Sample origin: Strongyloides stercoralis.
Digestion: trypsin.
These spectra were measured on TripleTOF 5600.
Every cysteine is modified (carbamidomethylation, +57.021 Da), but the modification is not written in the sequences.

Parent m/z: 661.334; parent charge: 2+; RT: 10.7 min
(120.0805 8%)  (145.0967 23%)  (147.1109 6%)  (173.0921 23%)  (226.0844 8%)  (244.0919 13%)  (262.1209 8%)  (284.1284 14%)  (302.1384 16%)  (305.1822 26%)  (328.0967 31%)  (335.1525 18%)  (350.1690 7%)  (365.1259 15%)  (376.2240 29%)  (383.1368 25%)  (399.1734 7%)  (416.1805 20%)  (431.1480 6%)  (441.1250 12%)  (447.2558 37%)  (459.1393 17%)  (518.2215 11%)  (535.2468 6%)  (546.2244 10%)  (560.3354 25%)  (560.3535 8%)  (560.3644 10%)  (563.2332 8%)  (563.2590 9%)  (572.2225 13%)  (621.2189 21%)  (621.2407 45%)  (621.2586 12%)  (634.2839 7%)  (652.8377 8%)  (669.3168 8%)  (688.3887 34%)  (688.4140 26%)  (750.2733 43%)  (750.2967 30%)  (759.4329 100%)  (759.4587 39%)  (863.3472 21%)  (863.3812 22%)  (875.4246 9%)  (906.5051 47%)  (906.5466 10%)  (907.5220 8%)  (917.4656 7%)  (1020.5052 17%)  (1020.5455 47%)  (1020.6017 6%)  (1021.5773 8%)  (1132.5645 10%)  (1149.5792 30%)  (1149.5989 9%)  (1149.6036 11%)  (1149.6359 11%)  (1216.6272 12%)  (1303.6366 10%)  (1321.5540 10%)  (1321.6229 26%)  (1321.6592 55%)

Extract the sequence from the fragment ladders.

At charge 2+, a precursor m/z of 661.334 gives a neutral mass of 1320.653 Da.

y series, read from the C-terminus, beginning at water plus a proton (19.018):
y1 147.1109: +128.0931 = K
y3 305.1822: +158.0713 = perhaps A + S, or G + T (order unknown)
y4 376.2240: +71.0418 = A
y5 447.2558: +71.0318 = A
y6 560.3354: +113.0796 = L/I
y7 688.3887: +128.0533 = Q
y8 759.4329: +71.0442 = A
y9 906.5051: +147.0722 = F
y10 1020.5455: +114.0404 = N
y11 1149.5989: +129.0534 = E
MH+ minus the last y ion: 172.06 = perhaps D + G (order unknown)

b-ion series, N-terminus onward, starting at 1.007 (a proton):
b2 173.0921: +172.0848 = perhaps A + T (order unknown)
b3 302.1384: +129.0463 = E
b4 416.1805: +114.0421 = N
b6 634.2839: +218.1034 = perhaps A + F (order unknown)
b8 875.4246: +241.1407 = perhaps L/I + Q (order unknown)

Sequence with mass gaps: {172.0848}ENFAQLAA{158.0713}K. I and L are not distinguished.

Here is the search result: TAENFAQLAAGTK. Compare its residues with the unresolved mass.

The gap of 172.0848 is TA, calculated 172.085.
The gap of 158.0713 is GT, calculated 158.069.
The whole peptide comes to 1320.667 Da, against 1320.653 measured.

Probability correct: 0.90
Peak labels:
147.11  y1
305.18  y3
376.22  y4
447.26  y5
560.34  y6
688.39  y7
759.43  y8
906.51  y9
1020.55  y10
1149.60  y11
173.09  b2
302.14  b3
416.18  b4
634.28  b6
875.42  b8
1132.56  y11-NH3
284.13  b3-H2O
546.22  b5-NH3
145.10  a2
652.84  prec-NH3²⁺
226.08  int(EN-H2O)
244.09  int(EN)
262.12  int(NF)
120.08  Imm-F